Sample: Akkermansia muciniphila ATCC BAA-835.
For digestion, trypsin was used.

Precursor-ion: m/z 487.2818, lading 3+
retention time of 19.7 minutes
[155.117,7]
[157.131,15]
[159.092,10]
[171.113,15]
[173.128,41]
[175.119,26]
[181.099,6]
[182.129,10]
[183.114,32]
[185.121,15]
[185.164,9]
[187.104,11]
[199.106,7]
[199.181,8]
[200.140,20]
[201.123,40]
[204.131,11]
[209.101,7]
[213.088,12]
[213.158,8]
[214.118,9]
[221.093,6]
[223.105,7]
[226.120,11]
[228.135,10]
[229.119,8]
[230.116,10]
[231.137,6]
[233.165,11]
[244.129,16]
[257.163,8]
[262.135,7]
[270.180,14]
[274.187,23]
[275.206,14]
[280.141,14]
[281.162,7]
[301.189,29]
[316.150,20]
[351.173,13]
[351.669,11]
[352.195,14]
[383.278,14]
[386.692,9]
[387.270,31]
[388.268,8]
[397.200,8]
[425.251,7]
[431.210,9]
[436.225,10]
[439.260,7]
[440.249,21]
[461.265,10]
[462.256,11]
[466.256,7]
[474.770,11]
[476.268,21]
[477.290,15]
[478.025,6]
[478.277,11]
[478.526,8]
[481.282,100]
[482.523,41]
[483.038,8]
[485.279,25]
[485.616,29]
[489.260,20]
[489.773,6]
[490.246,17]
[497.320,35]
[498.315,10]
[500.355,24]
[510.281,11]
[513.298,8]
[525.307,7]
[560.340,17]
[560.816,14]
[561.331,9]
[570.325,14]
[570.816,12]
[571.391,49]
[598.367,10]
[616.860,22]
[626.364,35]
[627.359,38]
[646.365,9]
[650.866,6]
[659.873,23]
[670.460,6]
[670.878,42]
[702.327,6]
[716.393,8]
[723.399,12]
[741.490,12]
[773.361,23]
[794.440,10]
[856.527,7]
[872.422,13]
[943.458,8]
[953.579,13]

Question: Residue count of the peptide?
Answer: Residue count: 14.

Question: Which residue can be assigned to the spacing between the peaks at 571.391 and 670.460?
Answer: Difference 99.069, in line with valine (V) (residue mass 99.068).

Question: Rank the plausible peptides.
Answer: QVAAHPDAVALIVR - 90%

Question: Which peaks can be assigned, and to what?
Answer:
y1 +R 175.119
y2 +V 274.187
y3 +I 387.270
y4 +L 500.355
y5 +A 571.391
y6 +V 670.460
y7 +A 741.490
y8 +D 856.527
y9 +P 953.579
y9^2 477.290
y12^2 +AAH 616.860
b2 +QV 228.135
y2-NH3 257.163
b3-H2O 281.162
b4-H2O 352.195
b5-H2O 489.260
b5-NH3 490.246
b7-NH3 702.327
b7-H2O^2 351.173
b7-NH3^2 351.669
b8-NH3 773.361
b8-H2O^2 386.692
b9-NH3 872.422
b9-H2O^2 436.225
b10-NH3 943.458
a2 200.140
prec-H2O^3 481.282
int(AAH) 280.141

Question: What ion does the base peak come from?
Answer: The annotation at m/z 481.282 is prec-H2O^3, which stands for the whole peptide after loss of water.

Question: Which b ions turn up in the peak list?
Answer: b2.

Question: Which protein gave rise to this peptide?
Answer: D-3-phosphoglycerate dehydrogenase (Amuc_0705, B2UQ07), residues 36 to 49.

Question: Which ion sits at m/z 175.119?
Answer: m/z 175.119, ion y1, the last residue (R), charge 1+.